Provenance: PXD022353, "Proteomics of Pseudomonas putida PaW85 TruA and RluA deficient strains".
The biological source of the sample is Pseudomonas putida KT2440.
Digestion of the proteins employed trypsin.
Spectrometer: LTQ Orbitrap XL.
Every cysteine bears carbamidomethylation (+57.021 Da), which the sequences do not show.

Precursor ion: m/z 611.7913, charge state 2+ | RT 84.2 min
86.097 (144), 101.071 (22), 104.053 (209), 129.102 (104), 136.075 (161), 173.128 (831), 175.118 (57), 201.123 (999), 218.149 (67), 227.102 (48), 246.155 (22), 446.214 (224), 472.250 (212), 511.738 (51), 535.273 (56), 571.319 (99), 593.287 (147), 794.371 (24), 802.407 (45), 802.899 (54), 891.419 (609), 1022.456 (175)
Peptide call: TVMPSNPYDAK
Assignment confidence: 0.99
Could also be: none found
PTMs: none | Molecular formula: C53H83N13O18S | Mass error: -1.6 ppm | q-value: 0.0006 | Order not fixed by the main ion series: T1-V2, S5-N6, P7-D9, A10-K11
Labelled peaks: 201.123 -> b2; 173.128 -> a2; 891.419 -> y8; 446.214 -> y8(2+); 104.053 -> imm. M; 1022.456 -> y9; 136.075 -> imm. Y; 593.287 -> y5; 129.102 -> y1-H2O; 218.149 -> y2; 511.738 -> y9(2+); 794.371 -> y7